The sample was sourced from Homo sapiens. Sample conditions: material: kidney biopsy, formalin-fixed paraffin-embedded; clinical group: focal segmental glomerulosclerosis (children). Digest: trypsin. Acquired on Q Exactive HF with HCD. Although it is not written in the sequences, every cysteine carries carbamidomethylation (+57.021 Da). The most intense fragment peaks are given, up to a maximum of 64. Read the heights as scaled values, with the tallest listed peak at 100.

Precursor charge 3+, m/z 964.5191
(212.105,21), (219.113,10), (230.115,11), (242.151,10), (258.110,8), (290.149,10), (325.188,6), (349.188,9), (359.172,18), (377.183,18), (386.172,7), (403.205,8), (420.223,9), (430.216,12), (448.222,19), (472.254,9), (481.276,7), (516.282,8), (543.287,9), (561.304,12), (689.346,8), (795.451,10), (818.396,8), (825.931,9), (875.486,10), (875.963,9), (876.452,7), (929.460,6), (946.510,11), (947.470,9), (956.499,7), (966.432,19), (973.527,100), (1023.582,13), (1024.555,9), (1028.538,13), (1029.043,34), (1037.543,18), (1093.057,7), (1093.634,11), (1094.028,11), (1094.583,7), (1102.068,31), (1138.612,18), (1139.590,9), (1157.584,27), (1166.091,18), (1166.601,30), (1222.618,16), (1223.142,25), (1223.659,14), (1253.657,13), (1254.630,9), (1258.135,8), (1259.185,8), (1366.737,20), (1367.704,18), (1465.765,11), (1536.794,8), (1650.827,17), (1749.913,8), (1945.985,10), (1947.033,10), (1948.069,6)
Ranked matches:
* ASAFALQEQPVVNAVIDDTTK[Dimethyl]EVVYR | leaning, 80%
Measured neutral mass: 2890.535 Da
Explained peaks:
  212.105 b3-H2O
  219.113 int(AF)
  230.115 b3
  242.151 int(LQ)
  258.110 int(QE)
  290.149 int(AFA)
  325.188 int(QPV)
  349.188 a4
  359.172 b4-H2O
  377.183 b4
  420.223 y3-NH3
  430.216 b5-H2O
  448.222 b5
  481.276 int(PVVNA)
  543.287 b6-H2O
  561.304 b6
  818.396 b8
  825.931 y14^2
  875.486 y15^2
  973.527 y17^2
  1023.582 y8
  1028.538 y18-H2O^2
  1029.043 y18-NH3^2
  1037.543 y18^2
  1093.057 y19-H2O^2
  1102.068 y19^2
  1138.612 y9
  1157.584 y20-NH3^2
  1166.091 y20^2
  1166.601 y20^2 iso1
  1223.659 b12-H2O
  1253.657 y10
  1366.737 y11
  1465.765 y12
  1749.913 y15